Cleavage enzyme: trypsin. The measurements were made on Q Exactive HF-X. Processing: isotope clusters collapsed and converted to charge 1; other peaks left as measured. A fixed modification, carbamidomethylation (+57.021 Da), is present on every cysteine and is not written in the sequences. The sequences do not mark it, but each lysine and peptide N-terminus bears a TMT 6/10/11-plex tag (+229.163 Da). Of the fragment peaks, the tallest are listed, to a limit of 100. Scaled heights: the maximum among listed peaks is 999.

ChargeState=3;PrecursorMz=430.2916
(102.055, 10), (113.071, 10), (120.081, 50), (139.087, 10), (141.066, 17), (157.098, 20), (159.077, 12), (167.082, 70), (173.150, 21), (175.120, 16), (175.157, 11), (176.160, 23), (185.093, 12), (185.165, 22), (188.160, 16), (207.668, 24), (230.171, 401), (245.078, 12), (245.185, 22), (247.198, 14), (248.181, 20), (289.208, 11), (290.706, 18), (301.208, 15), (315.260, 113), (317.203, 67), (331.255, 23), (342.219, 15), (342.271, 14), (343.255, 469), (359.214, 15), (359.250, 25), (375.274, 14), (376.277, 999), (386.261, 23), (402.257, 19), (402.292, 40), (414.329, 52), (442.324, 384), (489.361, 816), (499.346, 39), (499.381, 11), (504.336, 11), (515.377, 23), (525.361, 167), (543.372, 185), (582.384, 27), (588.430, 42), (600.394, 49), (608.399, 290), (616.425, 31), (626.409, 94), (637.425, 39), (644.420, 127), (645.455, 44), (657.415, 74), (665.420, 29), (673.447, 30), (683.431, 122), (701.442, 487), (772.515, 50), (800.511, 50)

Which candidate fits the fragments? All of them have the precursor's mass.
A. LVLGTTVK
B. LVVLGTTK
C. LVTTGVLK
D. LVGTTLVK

The answer is C. Matches (b and y ions) = 3 for A, 3 for B, 11 for C and 7 for D.

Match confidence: 99%
Fragment matches: int. TG-H2O (141.066), int. GV (157.098), int. TG (159.077), whole tag (230.171), y2^2 (245.185), a1 (315.260), b1 (343.255), y1-NH3 (359.250), y1 (376.277), a2 (414.329), b2 (442.324), y2 (489.361), a3 (515.377), b3-H2O (525.361), b3 (543.372), y3 (588.430), a4 (616.425), b4-H2O (626.409), b4 (644.420), y4 (645.455), a5 (673.447), b5-H2O (683.431), b5 (701.442), a6 (772.515), b6 (800.511)